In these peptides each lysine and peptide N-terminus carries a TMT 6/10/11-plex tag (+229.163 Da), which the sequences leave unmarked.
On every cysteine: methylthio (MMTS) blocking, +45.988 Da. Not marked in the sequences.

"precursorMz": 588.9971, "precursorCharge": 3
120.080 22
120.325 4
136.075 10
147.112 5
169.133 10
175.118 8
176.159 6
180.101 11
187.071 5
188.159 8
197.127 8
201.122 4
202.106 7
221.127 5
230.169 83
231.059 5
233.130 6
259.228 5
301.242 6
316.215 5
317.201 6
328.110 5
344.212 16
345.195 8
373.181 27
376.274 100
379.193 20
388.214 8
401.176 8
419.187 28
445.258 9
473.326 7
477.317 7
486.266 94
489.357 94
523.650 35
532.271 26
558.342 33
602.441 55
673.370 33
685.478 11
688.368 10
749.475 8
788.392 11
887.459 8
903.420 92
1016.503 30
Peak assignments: y1 376.274, y2 489.357, y3 602.441, y4 749.475, b1 345.195, b5 788.392, b6 903.420, b7 1016.503, y4-CH4SO 685.478, a1 317.201, cleaved tag 230.169
Peptide call: DTLDNDIM(ox)LIK (prob. 98%)
Formula: C71[13C]8H135N15[15N]2O25S
Calculated monoisotopic mass: 1763.9745 Da
Precursor error: -2.8 ppm
Explained intensity: 49%
Bonds covered: 7 of 10
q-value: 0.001
Order not fixed by the main ion series: T2-N5

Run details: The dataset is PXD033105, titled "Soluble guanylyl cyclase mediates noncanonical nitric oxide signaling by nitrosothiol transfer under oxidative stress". Organisms in this study: Mus musculus and Rattus norvegicus. Digestion was done with trypsin. Instrument: Q Exactive HF.